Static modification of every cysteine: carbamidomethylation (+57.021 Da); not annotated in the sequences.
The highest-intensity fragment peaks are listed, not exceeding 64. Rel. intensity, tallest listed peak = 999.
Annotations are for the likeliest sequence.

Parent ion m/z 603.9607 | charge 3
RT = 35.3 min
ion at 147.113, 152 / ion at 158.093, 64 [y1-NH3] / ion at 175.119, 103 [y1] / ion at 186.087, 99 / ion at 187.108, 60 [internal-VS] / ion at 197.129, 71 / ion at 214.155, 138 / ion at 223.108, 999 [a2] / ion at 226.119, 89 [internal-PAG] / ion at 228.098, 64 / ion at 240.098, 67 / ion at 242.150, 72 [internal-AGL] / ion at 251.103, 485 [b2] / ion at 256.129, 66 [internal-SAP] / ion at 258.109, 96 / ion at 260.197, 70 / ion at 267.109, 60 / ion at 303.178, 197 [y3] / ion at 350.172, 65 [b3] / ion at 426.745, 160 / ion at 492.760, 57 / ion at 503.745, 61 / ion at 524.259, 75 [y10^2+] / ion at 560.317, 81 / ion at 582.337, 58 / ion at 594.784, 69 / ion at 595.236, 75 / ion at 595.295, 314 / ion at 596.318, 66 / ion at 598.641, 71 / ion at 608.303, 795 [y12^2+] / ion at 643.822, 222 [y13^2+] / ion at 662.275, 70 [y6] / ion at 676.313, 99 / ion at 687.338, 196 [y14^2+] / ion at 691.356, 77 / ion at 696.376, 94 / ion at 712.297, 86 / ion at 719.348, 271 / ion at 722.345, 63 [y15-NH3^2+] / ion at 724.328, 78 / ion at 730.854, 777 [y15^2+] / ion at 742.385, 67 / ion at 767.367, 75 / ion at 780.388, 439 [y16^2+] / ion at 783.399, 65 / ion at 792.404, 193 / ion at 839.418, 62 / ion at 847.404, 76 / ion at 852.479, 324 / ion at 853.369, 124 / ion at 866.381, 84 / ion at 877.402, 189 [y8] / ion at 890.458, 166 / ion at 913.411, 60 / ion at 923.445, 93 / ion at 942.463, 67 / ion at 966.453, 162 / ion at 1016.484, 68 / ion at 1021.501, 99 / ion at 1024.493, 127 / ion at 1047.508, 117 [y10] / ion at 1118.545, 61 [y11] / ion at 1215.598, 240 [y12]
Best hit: SYVSSAPAGLSKDEDAGR
Match probability: 0.99
Precursor mass error: +3.4 ppm
Explained intensity: 55%
Bonds covered: 11 of 17
Protein: GRAM domain containing 4 (Gramd4, A0A8C2LCB4)
Location: 447-464
Organism: Cricetulus griseus

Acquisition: Organism of origin: Cricetulus griseus. The sample: strain: CHO-K1GS (non-antibody producing); material: cell pellet; medium: CD FortiCHO with 4 mM L-glutamine; treatment: cycloheximide before harvest; dose: 100 µg/ml for 5 min; time: 96 h (exponential phase). Protein cleavage by trypsin. The fragmentation method was HCD, and the measurements were made on Orbitrap Eclipse.